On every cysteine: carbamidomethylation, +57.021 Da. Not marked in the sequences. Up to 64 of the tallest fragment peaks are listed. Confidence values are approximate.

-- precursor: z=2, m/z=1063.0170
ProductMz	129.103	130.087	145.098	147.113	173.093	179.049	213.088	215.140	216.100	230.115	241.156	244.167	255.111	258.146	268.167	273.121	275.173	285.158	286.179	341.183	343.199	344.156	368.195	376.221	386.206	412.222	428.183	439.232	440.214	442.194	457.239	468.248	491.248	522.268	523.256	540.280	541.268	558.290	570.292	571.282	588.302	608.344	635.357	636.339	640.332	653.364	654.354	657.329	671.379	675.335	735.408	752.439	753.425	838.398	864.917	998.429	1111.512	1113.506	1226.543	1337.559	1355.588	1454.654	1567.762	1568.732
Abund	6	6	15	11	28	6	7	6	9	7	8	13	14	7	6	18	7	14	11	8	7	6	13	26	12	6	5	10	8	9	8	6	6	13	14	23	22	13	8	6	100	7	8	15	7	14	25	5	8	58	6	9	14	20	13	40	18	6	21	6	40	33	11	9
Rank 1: TAIGNTLVQ[Deamidated]DICYSPDTQK
Chance of being right: 99%
Modified residues: deamidation on Q9; Elemental formula: C90H145N23O34S; Calculated mass: 2124.0045 Da; Precursor mass error: +7.0 ppm; Cleavages seen: 17 of 18; Source protein: Phenazine biosynthesis-like domain-containing protein (PBLD, P30039); Species: Homo sapiens; Measured neutral mass: 2124.019 Da; Stretches of unproven order: T1-A2
Ions assigned:
  588.302 y5
  675.335 y6
  998.429 y8
  1355.588 y11
  1454.654 y12
  173.093 b2
  376.221 y3
  654.354 b7-NH3
  540.280 b6-H2O
  541.268 b6-NH3
  1226.543 y10
  838.398 y7
  1111.512 y9
  273.121 internal GNT
  145.098 a2
  753.425 b8-NH3
  653.364 b7-H2O
  285.158 internal IGN
  255.111 internal GNT-H2O
  558.290 b6
  386.206 internal IGNT
  147.113 y1
  286.179 b3
  439.232 b5-H2O
  442.194 internal PDTQ
  752.439 b8-H2O
  216.100 internal NT
  440.214 b5-NH3
  671.379 b7
  457.239 b5
  570.292 y5-H2O
  258.146 y2-NH3
  230.115 internal TQ
  275.173 y2
  213.088 internal PD
  343.199 b4
  129.103 y1-H2O
  268.167 b3-H2O
  215.140 internal TL
  491.248 y4
  130.087 y1-NH3
  657.329 y6-H2O

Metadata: Sample species: Homo sapiens. Sample conditions: method: Q Exactive, LC-MS/MS. The protein sample was treated with trypsin for digestion. Tandem mass spectra were obtained by HCD.